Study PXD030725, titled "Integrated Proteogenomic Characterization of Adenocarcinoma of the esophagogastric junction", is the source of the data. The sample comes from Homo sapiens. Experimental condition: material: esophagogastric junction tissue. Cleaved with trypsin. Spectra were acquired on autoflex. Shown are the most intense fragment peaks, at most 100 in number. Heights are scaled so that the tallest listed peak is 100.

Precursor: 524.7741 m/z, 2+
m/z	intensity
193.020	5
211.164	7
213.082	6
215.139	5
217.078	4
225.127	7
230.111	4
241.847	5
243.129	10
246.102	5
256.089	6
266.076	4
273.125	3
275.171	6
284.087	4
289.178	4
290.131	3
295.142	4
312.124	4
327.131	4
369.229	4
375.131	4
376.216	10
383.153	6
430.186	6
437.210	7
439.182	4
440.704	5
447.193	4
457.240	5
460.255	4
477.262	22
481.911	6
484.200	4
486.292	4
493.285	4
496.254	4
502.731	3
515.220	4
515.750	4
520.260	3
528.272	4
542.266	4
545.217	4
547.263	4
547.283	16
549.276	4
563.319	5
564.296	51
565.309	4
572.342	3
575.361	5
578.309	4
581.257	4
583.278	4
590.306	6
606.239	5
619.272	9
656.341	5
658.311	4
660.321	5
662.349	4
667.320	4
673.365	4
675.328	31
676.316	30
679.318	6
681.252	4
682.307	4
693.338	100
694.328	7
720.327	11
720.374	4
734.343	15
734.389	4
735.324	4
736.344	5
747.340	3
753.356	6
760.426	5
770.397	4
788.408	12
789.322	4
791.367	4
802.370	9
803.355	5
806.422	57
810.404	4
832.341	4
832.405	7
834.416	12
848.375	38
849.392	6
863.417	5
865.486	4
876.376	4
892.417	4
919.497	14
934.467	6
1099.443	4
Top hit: ELIESTTQK (secure, 99%)
Calculated mass: 1047.5448 Da
Precursor mass error: -10.6 ppm
Cleavages seen: 7 of 8
Source protein: Protein mono-ADP-ribosyltransferase PARP14 (PARP14, Q460N5)
Organism: Homo sapiens
Measured neutral mass: 1047.534 Da
Order not fixed by the main ion series: Q8-K9
Labelled peaks: {"215.139": "a2", "217.078": "int(ES)", "225.127": "b2-H2O", "230.111": "int(TQ)", "243.129": "b2", "275.171": "y2", "290.131": "int(STT)", "376.216": "y3", "460.255": "y8 2+", "477.262": "y4", "547.263": "y5-NH3", "564.296": "y5", "675.328": "y6-H2O", "676.316": "y6-NH3", "693.338": "y6", "788.408": "y7-H2O", "806.422": "y7", "919.497": "y8"}